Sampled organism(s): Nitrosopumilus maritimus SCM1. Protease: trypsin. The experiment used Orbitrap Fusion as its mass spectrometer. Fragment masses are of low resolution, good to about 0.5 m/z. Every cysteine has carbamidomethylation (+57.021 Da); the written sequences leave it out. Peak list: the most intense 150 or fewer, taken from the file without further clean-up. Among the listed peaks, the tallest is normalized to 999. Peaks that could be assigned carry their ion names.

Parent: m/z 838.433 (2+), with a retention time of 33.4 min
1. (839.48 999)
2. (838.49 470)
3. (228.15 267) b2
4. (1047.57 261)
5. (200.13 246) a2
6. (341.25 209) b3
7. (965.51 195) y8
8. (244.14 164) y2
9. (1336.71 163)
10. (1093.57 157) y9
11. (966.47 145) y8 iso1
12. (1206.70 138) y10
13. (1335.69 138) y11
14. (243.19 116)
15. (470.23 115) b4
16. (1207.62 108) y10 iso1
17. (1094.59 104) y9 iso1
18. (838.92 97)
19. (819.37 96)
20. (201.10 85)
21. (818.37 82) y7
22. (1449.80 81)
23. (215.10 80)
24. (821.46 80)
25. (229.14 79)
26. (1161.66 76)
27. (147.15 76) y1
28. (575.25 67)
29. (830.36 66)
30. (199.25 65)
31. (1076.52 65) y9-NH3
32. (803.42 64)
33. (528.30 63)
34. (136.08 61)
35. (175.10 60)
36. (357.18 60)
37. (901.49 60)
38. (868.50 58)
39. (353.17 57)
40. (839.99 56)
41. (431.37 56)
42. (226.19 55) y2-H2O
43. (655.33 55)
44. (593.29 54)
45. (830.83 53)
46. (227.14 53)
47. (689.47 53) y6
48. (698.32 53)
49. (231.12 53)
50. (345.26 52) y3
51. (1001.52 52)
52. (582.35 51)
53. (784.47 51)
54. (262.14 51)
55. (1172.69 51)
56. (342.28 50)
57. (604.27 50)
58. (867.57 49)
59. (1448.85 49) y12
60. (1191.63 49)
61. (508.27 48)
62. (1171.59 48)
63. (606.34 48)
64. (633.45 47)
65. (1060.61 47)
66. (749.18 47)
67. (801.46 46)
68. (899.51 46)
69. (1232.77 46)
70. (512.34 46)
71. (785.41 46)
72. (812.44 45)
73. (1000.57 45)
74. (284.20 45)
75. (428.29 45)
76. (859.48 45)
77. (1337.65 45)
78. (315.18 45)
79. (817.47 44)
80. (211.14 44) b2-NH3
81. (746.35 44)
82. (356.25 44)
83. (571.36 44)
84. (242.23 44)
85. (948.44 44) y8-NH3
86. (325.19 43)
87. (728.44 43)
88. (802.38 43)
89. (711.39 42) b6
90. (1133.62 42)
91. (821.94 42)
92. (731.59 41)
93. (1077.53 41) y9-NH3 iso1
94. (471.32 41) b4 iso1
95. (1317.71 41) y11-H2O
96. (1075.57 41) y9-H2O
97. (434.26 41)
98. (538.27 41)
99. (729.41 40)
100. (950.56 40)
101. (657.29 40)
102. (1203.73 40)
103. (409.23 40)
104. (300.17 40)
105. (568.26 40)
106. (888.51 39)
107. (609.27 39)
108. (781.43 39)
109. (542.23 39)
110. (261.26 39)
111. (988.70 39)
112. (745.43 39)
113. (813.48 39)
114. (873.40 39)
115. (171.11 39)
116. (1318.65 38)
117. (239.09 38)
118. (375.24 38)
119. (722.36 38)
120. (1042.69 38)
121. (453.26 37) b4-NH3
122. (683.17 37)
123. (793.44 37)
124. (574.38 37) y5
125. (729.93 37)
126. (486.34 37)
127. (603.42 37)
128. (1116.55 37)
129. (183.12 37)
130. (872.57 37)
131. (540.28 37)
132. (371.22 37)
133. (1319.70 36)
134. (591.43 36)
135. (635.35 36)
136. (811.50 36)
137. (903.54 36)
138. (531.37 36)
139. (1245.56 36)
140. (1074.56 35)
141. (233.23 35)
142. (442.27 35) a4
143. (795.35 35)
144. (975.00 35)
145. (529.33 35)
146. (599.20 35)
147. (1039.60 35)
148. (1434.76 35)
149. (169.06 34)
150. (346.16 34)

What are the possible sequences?
- NLIELQFEDTQTPK - very strong, 99%

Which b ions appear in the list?
b2, b3, b4 and b6.